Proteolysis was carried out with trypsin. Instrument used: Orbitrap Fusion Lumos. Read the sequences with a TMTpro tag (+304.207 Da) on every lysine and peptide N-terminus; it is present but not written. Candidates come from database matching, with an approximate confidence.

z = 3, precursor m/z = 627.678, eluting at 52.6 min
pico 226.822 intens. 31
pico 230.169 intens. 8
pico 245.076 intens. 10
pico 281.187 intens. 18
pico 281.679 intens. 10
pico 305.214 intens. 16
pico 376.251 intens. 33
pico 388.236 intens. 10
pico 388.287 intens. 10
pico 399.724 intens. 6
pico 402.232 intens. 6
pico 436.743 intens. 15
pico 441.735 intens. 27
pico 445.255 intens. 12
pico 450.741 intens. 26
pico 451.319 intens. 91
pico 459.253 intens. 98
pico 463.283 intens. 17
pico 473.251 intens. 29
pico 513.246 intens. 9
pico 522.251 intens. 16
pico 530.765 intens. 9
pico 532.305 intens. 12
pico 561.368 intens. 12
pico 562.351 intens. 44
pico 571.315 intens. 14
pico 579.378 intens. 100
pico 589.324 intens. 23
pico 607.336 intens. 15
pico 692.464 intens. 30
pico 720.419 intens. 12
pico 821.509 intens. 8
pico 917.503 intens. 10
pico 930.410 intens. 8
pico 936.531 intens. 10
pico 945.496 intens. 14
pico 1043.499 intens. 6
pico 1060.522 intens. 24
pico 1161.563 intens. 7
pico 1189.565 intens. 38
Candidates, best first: no confident match
Measured neutral mass: 1880.012 Da